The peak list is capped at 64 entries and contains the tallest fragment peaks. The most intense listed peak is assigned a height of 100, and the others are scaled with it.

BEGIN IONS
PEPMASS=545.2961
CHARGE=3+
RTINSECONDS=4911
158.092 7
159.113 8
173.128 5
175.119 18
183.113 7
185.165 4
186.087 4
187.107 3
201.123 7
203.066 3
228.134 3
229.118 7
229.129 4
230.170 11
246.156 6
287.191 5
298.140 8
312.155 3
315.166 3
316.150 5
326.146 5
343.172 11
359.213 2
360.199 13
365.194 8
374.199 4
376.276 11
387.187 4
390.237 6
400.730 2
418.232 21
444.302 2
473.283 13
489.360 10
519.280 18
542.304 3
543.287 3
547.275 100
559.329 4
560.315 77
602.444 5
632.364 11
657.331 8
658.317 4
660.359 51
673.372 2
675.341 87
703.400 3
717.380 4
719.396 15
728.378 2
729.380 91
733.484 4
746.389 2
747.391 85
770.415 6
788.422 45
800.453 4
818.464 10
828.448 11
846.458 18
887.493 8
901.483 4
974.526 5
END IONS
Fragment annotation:
- 547.275: b3
- 729.380: b5-H2O
- 675.341: y6
- 747.391: b5
- 560.315: y5
- 660.359: b4
- 788.422: y7
- 418.232: b2
- 846.458: b6
- 175.119: y1
- 519.280: a3
- 719.396: a5
- 360.199: y3
- 473.283: y4
- 230.170: whole tag
- 343.172: y3-NH3
- 828.448: b6-H2O
- 632.364: a4
- 818.464: a6
- 298.140: internal-LDS-H2O
- 159.113: internal-SV-CO
- 887.493: y8
- 657.331: y6-H2O
- 201.123: internal-LS
- 158.092: y1-NH3
- 183.113: internal-LS-H2O
- 229.118: internal-LD
- 390.237: a2
- 246.156: y2
- 770.415: y7-H2O
- 287.191: b1
- 316.150: internal-LDS
- 173.128: internal-LS-CO
- 974.526: y9
- 186.087: internal-NA
- 229.129: y2-NH3
- 658.317: y6-NH3
- 542.304: y5-H2O
- 315.166: internal-SLN
- 228.134: internal-LN
- 203.066: internal-DS
- 187.107: internal-SV
- 543.287: y5-NH3
Best candidate: (tmt)-GMELSVLDSLNAR
Match probability: 99%
Modifications: a TMT 6/10/11-plex tag on the N-terminus
Elemental formula: C66[13C]4H121N18[15N]O23S
Monoisotopic mass: 1632.8708 Da
Error: -2.6 ppm
Explained intensity: 90%
Bonds covered: 12 of 12
Organism: Homo sapiens
Precursor neutral mass: 1632.866 Da
Residues whose order the peaks leave open: none

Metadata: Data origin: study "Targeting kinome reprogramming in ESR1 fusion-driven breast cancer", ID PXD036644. Organisms in this study: Homo sapiens and Mus musculus. Recorded for this sample: material: patient-derived xenograft tumor; clinical group: ER-positive breast cancer; fraction: 05. Digestion of the proteins employed trypsin. Measured on LTQ Orbitrap (HCD).